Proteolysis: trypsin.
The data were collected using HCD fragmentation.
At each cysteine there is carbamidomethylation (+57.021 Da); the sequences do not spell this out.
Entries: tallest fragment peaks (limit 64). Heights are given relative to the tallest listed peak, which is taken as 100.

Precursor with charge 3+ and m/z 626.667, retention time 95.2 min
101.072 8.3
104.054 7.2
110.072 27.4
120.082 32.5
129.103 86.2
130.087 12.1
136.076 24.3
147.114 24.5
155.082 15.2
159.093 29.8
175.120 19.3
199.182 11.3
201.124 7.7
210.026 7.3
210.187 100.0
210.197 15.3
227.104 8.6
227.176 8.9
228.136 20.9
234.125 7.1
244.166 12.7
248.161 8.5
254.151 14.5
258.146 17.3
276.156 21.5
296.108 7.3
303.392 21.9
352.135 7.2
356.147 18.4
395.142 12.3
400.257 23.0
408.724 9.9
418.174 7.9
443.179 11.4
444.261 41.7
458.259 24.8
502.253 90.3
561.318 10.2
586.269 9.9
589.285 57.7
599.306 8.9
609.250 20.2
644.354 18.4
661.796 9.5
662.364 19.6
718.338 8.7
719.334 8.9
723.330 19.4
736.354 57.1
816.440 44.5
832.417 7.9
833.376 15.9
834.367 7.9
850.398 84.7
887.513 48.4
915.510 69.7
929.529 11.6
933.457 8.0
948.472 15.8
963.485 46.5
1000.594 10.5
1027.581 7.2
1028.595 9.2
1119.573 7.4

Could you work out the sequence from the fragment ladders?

Precursor m/z 626.667, charge 3+, neutral mass 1876.979 Da.

In the y series, reading runs from the C-terminus and begins at water plus a proton (19.018):
y1 147.114: +128.096 = K
y2 276.156: +129.042 = E
y4 502.253: +226.097 = possibly E + P (order not shown)
y5 589.285: +87.032 = S
y6 736.354: +147.069 = F
y7 850.398: +114.044 = N
y8 963.485: +113.087 = L/I
y 1119.573: +156.088 = possibly R, or G + V (order not shown)
Last y ion to whole peptide (MH+): 758.41 = a gap, not read here

The b ladder begins at 1.007 (a proton) and is read from the N-terminus:
b 561.318: +560.311 = a gap, not read here
b 662.364: +101.046 = T
b 816.440: +154.076 = possibly G + P (order not shown)
b 915.510: +99.070 = V
b 1028.595: +113.085 = L/I

Given the precursor mass, the b ion at 662.364 and the y ion at 1119.573 break bonds that are 97.06 apart: P
Given the precursor mass, the b ion at 816.440 and the y ion at 1119.573 break bonds that are 57.02 apart: G

Reading, N- to C-terminus: [560.311 Da]TPGVLNFS[226.097 Da]EK (unresolved stretches are given as masses). L = Leu or Ile.

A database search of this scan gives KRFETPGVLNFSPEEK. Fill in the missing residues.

560.311 Da is KRFE, whose residues add up to 560.307.
226.097 Da is PE, whose residues add up to 226.095.
Its calculated mass is 1876.968 Da, and the precursor gives 1876.979.

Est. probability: 99%
Identified fragments: {"120.082": "imm(F)", "129.103": "y_1-H2O+", "130.087": "y_1-NH3+", "147.114": "y_1+", "155.082": "internal PG", "227.104": "internal PE", "228.136": "internal LN", "254.151": "internal PGV", "258.146": "y_2-H2O+", "276.156": "y_2+", "356.147": "internal PEE", "408.724": "b_7++", "443.179": "internal SPEE", "458.259": "b_8++", "502.253": "y_4+", "561.318": "b_4+", "589.285": "y_5+", "644.354": "b_5-H2O+", "662.364": "b_5+", "718.338": "y_6-H2O+", "719.334": "y_6-NH3+", "736.354": "y_6+", "816.440": "b_7+", "833.376": "y_7-NH3+", "850.398": "y_7+", "887.513": "a_8+", "915.510": "b_8+", "963.485": "y_8+", "1000.594": "a_9+", "1028.595": "b_9+", "1119.573": "y_10+"}